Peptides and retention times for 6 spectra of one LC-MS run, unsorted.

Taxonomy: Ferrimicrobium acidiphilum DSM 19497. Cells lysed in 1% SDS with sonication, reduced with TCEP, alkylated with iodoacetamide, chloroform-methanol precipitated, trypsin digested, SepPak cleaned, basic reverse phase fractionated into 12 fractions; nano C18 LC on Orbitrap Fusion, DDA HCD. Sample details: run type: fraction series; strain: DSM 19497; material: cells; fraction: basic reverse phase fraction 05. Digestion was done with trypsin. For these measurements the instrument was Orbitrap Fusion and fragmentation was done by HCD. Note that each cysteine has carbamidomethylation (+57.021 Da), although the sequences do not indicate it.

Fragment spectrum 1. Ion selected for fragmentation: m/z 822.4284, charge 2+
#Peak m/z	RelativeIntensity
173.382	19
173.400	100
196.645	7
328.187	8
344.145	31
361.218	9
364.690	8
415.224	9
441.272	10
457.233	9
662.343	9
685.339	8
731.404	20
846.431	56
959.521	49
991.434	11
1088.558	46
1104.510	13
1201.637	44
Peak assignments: 361.218 y3 +SVR, 731.404 y6 +QEI, 846.431 y7 +N[Deamidated], 959.521 y8 +L, 1088.558 y9 +E, 1201.637 y10 +L, 344.145 b3 +VED, 685.339 b6 +VLE, 328.187 internal DVL
Candidates, best first:
- VEDVLELN[Deamidated]QEISVR (high, 95%)
RT: 36.4 min

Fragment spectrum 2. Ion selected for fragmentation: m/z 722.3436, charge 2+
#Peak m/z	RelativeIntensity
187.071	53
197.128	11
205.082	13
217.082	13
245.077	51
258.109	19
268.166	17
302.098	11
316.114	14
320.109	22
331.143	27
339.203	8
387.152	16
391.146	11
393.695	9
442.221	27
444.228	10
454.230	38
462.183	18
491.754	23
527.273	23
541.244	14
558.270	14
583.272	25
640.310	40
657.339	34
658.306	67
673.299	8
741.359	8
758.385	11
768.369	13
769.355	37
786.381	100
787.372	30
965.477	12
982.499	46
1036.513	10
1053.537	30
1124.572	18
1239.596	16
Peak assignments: 205.082 y2 +Q[Deamidated]G, 320.109 y3 +D, 391.146 y4 +A, 462.183 y5 +A, 658.306 y7 +PV, 331.143 b3 +CGI, 444.228 b4 +L, 558.270 b5 +N, 657.339 b6 +V, 786.381 b7 +E, 982.499 b9 +PV, 1053.537 b10 +A, 1124.572 b11 +A, 1239.596 b12 +D, 187.071 y2-18, 302.098 y3-18, 541.244 b5-17, 640.310 b6-17, 768.369 b7-18, 769.355 b7-17, 965.477 b9-17, 1036.513 b10-17, 758.385 a7, 197.128 internal PV, 217.082 internal DQ[Deamidated]-28, 245.077 internal DQ[Deamidated], 258.109 internal AAD, 268.166 internal PVA, 316.114 internal ADQ[Deamidated], 339.203 internal PVAA, 387.152 internal AADQ[Deamidated], 454.230 internal PVAAD, 583.272 internal PVAADQ[Deamidated]
Candidates, best first:
- CGILNVEPVAADQ[Deamidated]G (very high, 98%)
RT: 36.4 min

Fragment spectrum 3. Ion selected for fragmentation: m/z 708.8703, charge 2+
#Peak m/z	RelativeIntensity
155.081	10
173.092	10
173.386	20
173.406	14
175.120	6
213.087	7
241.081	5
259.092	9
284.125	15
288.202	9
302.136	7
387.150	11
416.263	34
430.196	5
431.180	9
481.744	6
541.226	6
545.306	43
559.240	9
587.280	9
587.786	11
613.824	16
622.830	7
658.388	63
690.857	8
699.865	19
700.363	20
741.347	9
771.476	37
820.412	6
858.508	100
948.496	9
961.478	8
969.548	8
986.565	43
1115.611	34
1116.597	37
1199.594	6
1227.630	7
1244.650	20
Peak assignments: 175.120 y1 +R, 288.202 y2 +I, 416.263 y4 +GA, 545.306 y5 +E, 658.388 y6 +L, 771.476 y7 +L, 858.508 y8 +S, 986.565 y9 +Q, 1115.611 y10 +Q[Deamidated], 1244.650 y11 +Q[Deamidated], 622.830 y11^2+, 173.092 b2 +AT, 302.136 b3 +Q[Deamidated], 431.180 b4 +Q[Deamidated], 559.240 b5 +Q, 969.548 y9-17, 1227.630 y11-17, 613.824 y11-18^2+, 155.081 b2-18, 284.125 b3-18, 541.226 b5-18, 741.347 b7-18, 699.865 precursor-18^2+, 700.363 precursor-17^2+, 259.092 internal Q[Deamidated]Q[Deamidated], 387.150 internal Q[Deamidated]Q[Deamidated]Q
Candidates, best first:
- ATQ[Deamidated]Q[Deamidated]QSLLEGAIR (very high, 99%)
RT: 32.9 min

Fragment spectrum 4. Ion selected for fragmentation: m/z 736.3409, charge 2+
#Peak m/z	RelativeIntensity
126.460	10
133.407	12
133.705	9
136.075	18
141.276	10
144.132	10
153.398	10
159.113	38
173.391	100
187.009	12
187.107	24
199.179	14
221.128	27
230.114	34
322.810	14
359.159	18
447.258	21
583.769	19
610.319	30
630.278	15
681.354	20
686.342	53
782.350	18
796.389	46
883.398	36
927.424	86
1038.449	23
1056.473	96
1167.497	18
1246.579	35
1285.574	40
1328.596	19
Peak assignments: 447.258 y5, 610.319 y6 +Y, 681.354 y7 +A, 796.389 y8 +D, 927.424 y9 +M, 1056.473 y10 +E, 1285.574 y12 +TQ, 187.107 b2 +SV, 1038.449 y10-18, 1167.497 y11-17, 583.769 y11-18^2+, 159.113 a2, 230.114 internal TQ, 359.159 internal TQE, 136.075 immonium Y
Candidates, best first:
- SVTQEMDAYASAAK (very high, 99%)
RT: 29.5 min

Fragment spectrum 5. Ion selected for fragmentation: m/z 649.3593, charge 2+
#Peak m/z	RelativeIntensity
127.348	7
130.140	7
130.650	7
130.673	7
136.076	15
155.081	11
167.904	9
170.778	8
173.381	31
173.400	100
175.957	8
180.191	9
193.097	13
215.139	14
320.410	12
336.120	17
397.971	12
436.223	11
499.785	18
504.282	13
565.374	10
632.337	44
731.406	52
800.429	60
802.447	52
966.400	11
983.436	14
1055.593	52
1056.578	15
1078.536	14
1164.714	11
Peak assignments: 504.282 y4, 632.337 y5 +Q, 731.406 y6 +V, 802.447 y7 +A, 499.785 y9^2+ +PV, 1055.593 y10 +G, 215.139 a2
Candidates, best first:
- LEGPVAVQTVER (very high, 99%)
RT: 27.4 min

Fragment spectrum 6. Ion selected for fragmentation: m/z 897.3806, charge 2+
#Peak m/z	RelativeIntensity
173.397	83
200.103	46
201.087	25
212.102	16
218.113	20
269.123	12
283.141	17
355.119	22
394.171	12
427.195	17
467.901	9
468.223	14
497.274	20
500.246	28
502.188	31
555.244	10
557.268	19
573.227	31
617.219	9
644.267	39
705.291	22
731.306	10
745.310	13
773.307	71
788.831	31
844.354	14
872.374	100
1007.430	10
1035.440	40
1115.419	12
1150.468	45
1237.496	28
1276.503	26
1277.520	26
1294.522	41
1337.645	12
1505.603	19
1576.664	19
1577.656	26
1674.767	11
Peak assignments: 218.113 y2 +QA, 500.246 y5 +PNA, 557.268 y6 +G, 355.119 b3 +GCH, 502.188 b4 +F, 573.227 b5 +A, 644.267 b6 +A, 773.307 b7 +E, 872.374 b8 +V, 1035.440 b9 +Y, 1150.468 b10 +D, 1237.496 b11 +S, 1294.522 b12 +G, 1505.603 b14 +PN, 1576.664 b15 +A, 788.831 b15^2+, 200.103 y2-18, 201.087 y2-17, 1276.503 b12-18, 844.354 b16-17^2+, 745.310 a7, 212.102 internal PN, 269.123 internal GPN, 283.141 internal PNA, 1577.656 b15 isotope
Candidates, best first:
- GCHFAAEVYDSGPNAQA (very high, 99%)
RT: 28.2 min